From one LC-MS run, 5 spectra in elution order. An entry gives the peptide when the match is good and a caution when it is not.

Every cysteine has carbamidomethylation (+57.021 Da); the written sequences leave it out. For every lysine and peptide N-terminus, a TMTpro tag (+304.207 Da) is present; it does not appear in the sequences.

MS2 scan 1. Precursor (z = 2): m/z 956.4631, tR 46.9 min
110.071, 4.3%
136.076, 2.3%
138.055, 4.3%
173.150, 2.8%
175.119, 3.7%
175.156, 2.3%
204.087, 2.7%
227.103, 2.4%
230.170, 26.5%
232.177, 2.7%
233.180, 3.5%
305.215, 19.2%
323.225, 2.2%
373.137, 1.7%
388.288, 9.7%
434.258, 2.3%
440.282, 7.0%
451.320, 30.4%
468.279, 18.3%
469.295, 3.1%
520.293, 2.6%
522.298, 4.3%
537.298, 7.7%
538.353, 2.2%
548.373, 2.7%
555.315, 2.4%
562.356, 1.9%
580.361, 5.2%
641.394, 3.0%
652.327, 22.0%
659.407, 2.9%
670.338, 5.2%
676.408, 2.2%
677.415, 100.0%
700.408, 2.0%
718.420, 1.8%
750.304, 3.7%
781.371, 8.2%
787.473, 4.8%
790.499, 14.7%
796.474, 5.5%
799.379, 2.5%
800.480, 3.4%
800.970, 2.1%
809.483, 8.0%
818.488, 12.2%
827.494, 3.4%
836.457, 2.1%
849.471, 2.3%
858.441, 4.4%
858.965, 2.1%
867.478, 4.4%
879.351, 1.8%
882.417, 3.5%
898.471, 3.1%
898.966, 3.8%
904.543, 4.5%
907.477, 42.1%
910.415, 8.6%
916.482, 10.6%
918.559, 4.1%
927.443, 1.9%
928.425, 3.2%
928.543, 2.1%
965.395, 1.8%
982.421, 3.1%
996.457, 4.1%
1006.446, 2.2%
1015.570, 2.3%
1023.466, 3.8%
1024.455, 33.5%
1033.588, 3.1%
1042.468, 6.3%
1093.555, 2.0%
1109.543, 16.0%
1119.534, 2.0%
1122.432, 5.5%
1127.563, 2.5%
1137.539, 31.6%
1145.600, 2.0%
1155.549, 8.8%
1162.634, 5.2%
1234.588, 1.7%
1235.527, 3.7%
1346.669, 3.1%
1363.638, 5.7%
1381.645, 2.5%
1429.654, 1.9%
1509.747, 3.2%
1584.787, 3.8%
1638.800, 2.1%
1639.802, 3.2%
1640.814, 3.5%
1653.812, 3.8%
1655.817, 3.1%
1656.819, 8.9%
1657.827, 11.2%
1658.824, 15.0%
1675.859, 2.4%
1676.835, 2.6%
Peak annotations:
- 136.076: immonium Y
- 227.103: int(PE)
- 305.215: intact tag
- 373.137: int(EEN)
- 440.282: a1+
- 451.320: y1+
- 468.279: b1+
- 537.298: b2-H3PO4+
- 562.356: y2-H2O+
- 580.361: y2+
- 652.327: b3-H3PO4+
- 659.407: y3-H2O+
- 677.415: y3+
- 750.304: b3+
- 781.371: b4-H3PO4+
- 790.499: y4+
- 879.351: b4+
- 904.543: y5+
- 907.477: precursor-H3PO4++
- 910.415: b5-H3PO4+
- 1015.570: y6-H2O+
- 1024.455: b6-H3PO4+
- 1033.588: y6+
- 1122.432: b6+
- 1137.539: b7-H3PO4+
- 1145.600: y7-NH3+
- 1162.634: y7+
- 1234.588: b8-H3PO4+
- 1235.527: b7+
- 1346.669: y9-H3PO4+
- 1363.638: b9-H3PO4+
Possible peptides:
* YS[Phospho]DEENLPEK [0.99]
Calculated monoisotopic mass: 1910.9160 Da | Error: -2.3 ppm | Cleavages seen: 8 of 9 | Taxon: Homo sapiens | Order not fixed by the main ion series: S2-D3

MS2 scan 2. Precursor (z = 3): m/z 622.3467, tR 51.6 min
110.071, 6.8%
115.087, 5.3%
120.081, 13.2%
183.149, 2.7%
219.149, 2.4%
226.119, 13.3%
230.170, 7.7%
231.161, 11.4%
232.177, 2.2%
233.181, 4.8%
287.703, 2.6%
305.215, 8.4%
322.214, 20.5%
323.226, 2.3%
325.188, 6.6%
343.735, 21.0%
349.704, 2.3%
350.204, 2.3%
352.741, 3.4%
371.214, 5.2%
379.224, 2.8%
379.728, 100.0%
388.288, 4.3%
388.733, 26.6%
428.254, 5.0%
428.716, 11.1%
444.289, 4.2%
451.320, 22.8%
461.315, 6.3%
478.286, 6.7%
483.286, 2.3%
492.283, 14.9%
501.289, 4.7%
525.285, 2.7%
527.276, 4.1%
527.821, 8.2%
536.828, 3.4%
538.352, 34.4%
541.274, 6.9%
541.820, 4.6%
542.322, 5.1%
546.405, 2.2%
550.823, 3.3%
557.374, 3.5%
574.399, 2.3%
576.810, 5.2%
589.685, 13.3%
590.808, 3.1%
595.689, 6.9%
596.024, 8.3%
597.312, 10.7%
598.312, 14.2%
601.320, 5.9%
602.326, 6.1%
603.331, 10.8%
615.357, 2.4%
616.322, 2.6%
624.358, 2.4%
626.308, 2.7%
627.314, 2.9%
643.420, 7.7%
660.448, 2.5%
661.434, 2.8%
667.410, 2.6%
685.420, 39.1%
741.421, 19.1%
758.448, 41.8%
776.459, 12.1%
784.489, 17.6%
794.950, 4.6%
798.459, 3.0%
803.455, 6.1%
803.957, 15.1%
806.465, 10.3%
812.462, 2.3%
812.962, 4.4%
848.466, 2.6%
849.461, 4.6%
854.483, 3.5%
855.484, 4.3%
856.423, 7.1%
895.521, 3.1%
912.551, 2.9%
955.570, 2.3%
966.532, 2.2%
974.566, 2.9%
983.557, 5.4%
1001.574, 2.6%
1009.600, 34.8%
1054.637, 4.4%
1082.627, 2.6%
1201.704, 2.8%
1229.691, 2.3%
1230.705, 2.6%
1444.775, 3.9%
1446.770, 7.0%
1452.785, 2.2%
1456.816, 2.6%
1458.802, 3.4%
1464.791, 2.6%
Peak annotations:
- 120.081: immonium F
- 226.119: int(PQ)
- 231.161: b1++
- 287.703: b2++
- 305.215: intact tag
- 322.214: b3-H3PO4++
- 325.188: int(PQV)
- 379.728: b4-H3PO4++
- 428.254: b5-H3PO4++
- 428.716: b4++
- 451.320: y1+
- 461.315: b1+
- 492.283: b6-H3PO4++
- 538.352: y2+
- 541.274: b6++
- 541.820: b7-H3PO4++
- 542.322: b7-H3PO4++ isotope
- 546.405: a2+
- 557.374: b2-NH3+
- 574.399: b2+
- 589.685: precursor-H3PO4+++
- 590.808: b7++
- 615.357: b8-H3PO4++
- 643.420: b3-H3PO4+
- 667.410: y3-H2O+
- 685.420: y3+
- 758.448: b4-H3PO4+
- 784.489: y4+
- 856.423: b4+
- 895.521: y5-NH3+
- 912.551: y5+
- 983.557: b6-H3PO4+
- 1009.600: y6+
- 1082.627: b7-H3PO4+
- 1229.691: b8-H3PO4+
- 1230.705: b8-H3PO4+ isotope
Possible peptides:
* RIS[Phospho]DPQVFSK [0.99]
Calculated monoisotopic mass: 1864.0105 Da | Error: +4.2 ppm | Cleavages seen: 8 of 9 | Taxon: Homo sapiens | Order not fixed by the main ion series: S3-D4

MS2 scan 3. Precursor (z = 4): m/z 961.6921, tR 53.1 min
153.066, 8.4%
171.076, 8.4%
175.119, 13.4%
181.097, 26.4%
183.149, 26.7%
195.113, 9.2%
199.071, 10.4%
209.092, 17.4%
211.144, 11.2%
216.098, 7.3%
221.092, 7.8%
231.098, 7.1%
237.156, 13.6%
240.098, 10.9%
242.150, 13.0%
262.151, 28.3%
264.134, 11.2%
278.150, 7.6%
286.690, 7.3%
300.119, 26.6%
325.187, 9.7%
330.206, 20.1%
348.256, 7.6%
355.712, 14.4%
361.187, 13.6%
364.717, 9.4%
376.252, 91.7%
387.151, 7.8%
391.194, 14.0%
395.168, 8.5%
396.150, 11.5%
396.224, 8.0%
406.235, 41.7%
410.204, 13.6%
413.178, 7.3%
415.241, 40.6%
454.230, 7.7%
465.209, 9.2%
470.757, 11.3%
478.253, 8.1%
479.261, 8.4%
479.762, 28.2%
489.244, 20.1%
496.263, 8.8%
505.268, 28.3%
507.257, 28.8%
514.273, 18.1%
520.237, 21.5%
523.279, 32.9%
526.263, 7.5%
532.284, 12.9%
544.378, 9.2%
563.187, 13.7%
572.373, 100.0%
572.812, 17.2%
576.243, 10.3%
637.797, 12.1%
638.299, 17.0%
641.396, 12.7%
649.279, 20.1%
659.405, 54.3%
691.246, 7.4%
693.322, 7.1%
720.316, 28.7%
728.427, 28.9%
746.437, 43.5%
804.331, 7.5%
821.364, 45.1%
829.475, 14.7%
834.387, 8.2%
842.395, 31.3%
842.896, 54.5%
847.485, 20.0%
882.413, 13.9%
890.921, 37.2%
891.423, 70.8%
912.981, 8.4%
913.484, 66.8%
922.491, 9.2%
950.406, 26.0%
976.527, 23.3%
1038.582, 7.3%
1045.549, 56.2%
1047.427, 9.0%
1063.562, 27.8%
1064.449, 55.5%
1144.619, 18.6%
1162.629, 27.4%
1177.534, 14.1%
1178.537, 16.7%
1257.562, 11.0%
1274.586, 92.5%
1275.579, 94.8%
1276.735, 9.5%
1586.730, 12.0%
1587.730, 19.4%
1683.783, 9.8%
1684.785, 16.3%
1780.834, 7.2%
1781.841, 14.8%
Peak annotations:
- 175.119: y1+
- 183.149: int(PL-CO)
- 195.113: int(PP)
- 211.144: int(PL)
- 216.098: int(SQ)
- 231.098: int(TE)
- 242.150: int(IQ)
- 262.151: y2+
- 325.187: int(PLN)
- 348.256: a1+
- 376.252: b1+
- 391.194: y3+
- 410.204: int(PPSQ)
- 454.230: int(PLNE)
- 507.257: int(PPPSQ)
- 520.237: y4+
- 544.378: a3+
- 572.373: b3+
- 637.797: y11++
- 638.299: y11++ isotope
- 641.396: b4-H2O+
- 649.279: y5+
- 659.405: b4+
- 720.316: y6+
- 728.427: b5-H2O+
- 746.437: b5+
- 804.331: y7-NH3+
- 821.364: y7+
- 829.475: b6-H2O+
- 842.395: y15++
- 842.896: y15++ isotope
- 847.485: b6+
- 882.413: y16-NH3++
- 890.921: y16++
- 891.423: y16++ isotope
- 950.406: y8+
- 976.527: b7+
- 1045.549: b8-H2O+
- 1047.427: y9-NH3+
- 1063.562: b8+
- 1064.449: y9+
- 1144.619: b9-H2O+
- 1162.629: b9+
- 1177.534: y10+
- 1178.537: y10+ isotope
- 1257.562: y11-NH3+
- 1274.586: y11+
- 1275.579: y11+ isotope
- 1586.730: y14+
- 1587.730: y14+ isotope
- 1683.783: y15+
- 1684.785: y15+ isotope
- 1780.834: y16+
- 1781.841: y16+ isotope
Possible peptides:
* APVSSTESVIQS[Phospho]NT[Phospho]PTPPPSQPLNETAEEESR [0.40]
* APVSSTESVIQSNT[Phospho]PT[Phospho]PPPSQPLNETAEEESR [0.35]
* APVSSTESVIQS[Phospho]NTPT[Phospho]PPPSQPLNETAEEESR [0.20]
Taxon: Homo sapiens

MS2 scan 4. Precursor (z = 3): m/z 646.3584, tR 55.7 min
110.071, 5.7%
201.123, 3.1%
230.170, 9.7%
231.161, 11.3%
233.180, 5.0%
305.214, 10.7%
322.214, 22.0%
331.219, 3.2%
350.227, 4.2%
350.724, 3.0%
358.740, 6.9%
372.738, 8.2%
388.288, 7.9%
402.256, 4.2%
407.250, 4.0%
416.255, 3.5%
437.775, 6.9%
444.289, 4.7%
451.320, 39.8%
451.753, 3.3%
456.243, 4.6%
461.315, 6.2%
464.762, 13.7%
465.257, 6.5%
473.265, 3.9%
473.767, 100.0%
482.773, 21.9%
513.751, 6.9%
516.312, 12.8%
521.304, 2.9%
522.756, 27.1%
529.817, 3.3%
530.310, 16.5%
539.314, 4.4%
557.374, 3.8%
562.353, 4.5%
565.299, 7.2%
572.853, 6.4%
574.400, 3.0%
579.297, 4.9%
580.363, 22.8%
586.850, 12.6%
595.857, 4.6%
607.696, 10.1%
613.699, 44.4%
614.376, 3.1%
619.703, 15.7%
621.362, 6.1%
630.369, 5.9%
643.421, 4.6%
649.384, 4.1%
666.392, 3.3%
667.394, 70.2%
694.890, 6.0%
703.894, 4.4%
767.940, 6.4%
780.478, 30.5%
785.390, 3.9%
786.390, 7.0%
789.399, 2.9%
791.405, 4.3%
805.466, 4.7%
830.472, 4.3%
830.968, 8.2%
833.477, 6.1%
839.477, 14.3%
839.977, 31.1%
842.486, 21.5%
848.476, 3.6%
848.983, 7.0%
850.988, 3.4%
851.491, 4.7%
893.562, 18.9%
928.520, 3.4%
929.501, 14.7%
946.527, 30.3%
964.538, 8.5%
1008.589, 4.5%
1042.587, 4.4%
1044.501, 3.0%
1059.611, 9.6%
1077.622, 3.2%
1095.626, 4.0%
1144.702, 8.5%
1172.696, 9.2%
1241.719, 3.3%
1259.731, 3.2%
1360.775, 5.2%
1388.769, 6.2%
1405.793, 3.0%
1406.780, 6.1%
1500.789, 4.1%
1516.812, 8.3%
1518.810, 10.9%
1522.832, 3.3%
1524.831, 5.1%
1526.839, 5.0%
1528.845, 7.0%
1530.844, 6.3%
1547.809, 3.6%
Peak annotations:
- 201.123: int(LS)
- 231.161: b1++
- 305.214: intact tag
- 322.214: b3-H3PO4++
- 372.738: b4-H3PO4++
- 416.255: b5-H3PO4++
- 451.320: y1+
- 461.315: b1+
- 473.767: b6-H3PO4++
- 513.751: b6-H2O++
- 522.756: b6++
- 530.310: b7-H3PO4++
- 539.314: y7-H2O++
- 557.374: b2-NH3+
- 562.353: y2-H2O+
- 574.400: b2+
- 579.297: b7++
- 580.363: y2+
- 586.850: b8-H3PO4++
- 613.699: precursor-H3PO4+++
- 630.369: b9-H3PO4++
- 643.421: b3-H3PO4+
- 649.384: y3-H2O+
- 667.394: y3+
- 694.890: b10-H3PO4++
- 780.478: y4+
- 893.562: y5+
- 946.527: b6-H3PO4+
- 1008.589: y6+
- 1044.501: b6+
- 1059.611: b7-H3PO4+
- 1095.626: y7+
- 1172.696: b8-H3PO4+
- 1259.731: b9-H3PO4+
- 1388.769: b10-H3PO4+
Possible peptides:
* RIS[Phospho]TSDILSEK [0.95]
* RIST[Phospho]SDILSEK [0.05]
Calculated monoisotopic mass: 1936.0528 Da | Error: +0.3 ppm | Cleavages seen: 9 of 10 | Taxon: Homo sapiens | Order not fixed by the main ion series: S3-T4

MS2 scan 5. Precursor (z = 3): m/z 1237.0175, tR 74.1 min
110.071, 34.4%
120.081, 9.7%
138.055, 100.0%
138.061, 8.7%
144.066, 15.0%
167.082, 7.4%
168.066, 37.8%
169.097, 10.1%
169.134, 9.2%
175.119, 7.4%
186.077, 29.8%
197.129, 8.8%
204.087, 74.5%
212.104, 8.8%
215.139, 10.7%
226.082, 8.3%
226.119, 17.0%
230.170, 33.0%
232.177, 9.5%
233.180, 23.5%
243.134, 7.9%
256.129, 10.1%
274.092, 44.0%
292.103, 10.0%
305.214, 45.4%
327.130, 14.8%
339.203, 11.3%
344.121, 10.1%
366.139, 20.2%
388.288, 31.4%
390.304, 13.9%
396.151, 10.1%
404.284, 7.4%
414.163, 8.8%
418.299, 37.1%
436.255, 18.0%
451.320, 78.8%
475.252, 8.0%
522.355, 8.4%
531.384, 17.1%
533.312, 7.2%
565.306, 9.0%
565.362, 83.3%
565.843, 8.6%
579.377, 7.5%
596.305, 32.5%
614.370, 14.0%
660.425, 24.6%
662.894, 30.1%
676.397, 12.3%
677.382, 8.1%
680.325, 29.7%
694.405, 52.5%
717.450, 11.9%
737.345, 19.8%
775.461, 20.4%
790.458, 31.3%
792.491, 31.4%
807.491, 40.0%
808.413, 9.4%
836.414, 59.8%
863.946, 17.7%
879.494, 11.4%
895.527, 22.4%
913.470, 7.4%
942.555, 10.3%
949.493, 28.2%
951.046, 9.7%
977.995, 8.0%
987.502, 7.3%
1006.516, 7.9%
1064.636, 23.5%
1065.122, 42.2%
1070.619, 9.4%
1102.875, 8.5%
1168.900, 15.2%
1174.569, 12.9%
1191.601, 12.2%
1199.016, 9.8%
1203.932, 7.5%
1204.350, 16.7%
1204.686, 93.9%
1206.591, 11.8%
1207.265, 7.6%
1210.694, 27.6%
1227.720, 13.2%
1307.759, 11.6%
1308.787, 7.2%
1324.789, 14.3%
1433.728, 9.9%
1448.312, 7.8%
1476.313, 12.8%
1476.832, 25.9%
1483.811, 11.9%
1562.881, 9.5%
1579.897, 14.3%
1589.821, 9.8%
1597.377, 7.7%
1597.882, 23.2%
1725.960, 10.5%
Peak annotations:
- 175.119: y1+
- 256.129: int(PAS)
- 305.214: intact tag
- 339.203: int(PLQ)
- 390.304: a1+
- 418.299: b1+
- 436.255: int(PLQP)
- 531.384: b2+
- 533.312: int(PPPQI)
- 565.843: y10++
- 614.370: y11++
- 660.425: b3+
- 662.894: y12++
- 717.450: b4+
- 775.461: y7-NH3+
- 790.458: y15++
- 792.491: y7+
- 895.527: y17++
- 942.555: b6+
- 951.046: y18-NH3++
- 1064.636: y20++
- 1070.619: b7+
- 1204.350: precursor-H3PO4+++
- 1210.694: y11-NH3+
- 1227.720: y11+
- 1307.759: y12-NH3+
- 1324.789: y12+
- 1476.313: y29-H3PO4++
- 1483.811: b12-H3PO4+
- 1562.881: y15-NH3+
- 1579.897: y15+
- 1589.821: y30++
- 1597.377: y31-H3PO4++
- 1597.882: y31-H3PO4++ isotope
Possible peptides:
* ILEGPQQSLSGS[Phospho]PLQPIPASPPPQIPPGLRPR [0.50]
* ILEGPQQS[Phospho]LSGSPLQPIPASPPPQIPPGLRPR [0.30]
* ILEGPQQSLS[Phospho]GSPLQPIPASPPPQIPPGLRPR [0.05]
Taxon: Homo sapiens

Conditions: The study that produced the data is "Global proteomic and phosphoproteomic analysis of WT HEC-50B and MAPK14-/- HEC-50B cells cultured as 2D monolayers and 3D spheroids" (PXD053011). Species: Homo sapiens. Experimental condition: strain: HEC-50B; material: cells; time: 12 days culture; extract: phosphopeptides (Fe-NTA enrichment); mixed conditions: wild type and MAPK14 knockout, 2D monolayer and 3D spheroid; fraction: 4. The enzyme used for digestion was trypsin. Peptides were fragmented with HCD and the spectra were recorded on Orbitrap Exploris 480.